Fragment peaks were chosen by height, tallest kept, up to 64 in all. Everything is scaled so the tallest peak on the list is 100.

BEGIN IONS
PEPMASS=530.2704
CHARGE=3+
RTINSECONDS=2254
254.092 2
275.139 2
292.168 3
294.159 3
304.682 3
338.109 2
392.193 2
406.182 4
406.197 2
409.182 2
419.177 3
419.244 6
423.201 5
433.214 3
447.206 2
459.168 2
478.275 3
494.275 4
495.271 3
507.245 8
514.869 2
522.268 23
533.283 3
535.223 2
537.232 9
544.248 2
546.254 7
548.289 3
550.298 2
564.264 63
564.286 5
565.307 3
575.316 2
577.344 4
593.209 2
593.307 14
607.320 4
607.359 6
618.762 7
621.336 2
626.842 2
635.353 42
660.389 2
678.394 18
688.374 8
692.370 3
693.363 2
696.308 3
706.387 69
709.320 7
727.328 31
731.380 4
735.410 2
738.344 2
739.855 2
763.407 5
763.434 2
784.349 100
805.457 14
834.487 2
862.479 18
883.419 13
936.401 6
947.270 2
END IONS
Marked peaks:
294.159	internal-HGV
406.197	y4
409.182	internal-DHGV
423.201	b4
494.275	a5
507.245	y5
522.268	b5
546.254	y6-H2O
564.264	y6
607.359	a6
635.353	b6
678.394	a7
688.374	b7-H2O
706.387	b7
709.320	y7-H2O
727.328	y7
784.349	y8
805.457	b8
834.487	a9
862.479	b9
883.419	y9
Match: LDHGVLAVGYGTDSGK 99%
Mods: none | Precursor error: +0.1 ppm | Share of listed intensity explained: 76% | Observed mass: 1587.789 Da

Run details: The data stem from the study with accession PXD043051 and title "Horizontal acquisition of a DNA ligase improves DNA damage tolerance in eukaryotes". Sampled organism(s): Adineta vaga. Protein cleavage by trypsin. Instrument = timsTOF Pro.